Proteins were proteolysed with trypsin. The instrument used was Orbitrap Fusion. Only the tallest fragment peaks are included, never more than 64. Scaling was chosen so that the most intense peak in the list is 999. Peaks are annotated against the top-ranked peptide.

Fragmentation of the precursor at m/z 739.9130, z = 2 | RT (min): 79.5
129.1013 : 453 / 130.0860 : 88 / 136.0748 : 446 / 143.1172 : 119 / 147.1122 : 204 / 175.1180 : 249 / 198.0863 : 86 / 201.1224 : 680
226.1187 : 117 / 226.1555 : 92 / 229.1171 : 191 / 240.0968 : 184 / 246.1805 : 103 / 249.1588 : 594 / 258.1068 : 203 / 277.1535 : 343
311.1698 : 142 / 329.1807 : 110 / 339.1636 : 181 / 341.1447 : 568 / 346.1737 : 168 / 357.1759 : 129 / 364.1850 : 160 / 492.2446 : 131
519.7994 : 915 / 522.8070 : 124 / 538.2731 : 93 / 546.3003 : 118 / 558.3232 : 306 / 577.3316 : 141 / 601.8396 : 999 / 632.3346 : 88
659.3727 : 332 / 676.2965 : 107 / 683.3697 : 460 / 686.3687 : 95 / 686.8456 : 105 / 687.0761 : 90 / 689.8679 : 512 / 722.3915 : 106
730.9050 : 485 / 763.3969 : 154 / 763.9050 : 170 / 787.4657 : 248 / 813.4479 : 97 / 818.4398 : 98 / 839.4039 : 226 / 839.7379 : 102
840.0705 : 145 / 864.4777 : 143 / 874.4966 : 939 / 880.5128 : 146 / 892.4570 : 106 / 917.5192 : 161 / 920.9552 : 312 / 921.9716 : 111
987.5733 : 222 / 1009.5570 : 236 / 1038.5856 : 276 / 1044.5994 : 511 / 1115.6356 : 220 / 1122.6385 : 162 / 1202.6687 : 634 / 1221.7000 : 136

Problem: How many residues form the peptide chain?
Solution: Length: 13 residues.

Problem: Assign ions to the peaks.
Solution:
136.0748 Imm-Y
175.1180 y1
201.1224 internal-IS
249.1588 a2
277.1535 b2
329.1807 internal-SAGI
346.1737 b3-H2O
364.1850 b3
492.2446 b5
522.8070 y9++
558.3232 y10++
601.8396 y11++
659.3727 y5
683.3697 y12++
730.9050 precursor-H2O++
787.4657 y6
874.4966 y7
987.5733 y8
1044.5994 y9
1115.6356 y10
1202.6687 y11

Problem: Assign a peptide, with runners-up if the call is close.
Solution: LYSAGISKIEIER
How sure: confident, 99%

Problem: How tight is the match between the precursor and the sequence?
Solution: A theoretical m/z of 739.9143 puts the error at -1.8 ppm.

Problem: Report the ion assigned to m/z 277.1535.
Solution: The signal at m/z 277.1535 corresponds to b2, namely the first 2 residues (LY), charge 1+.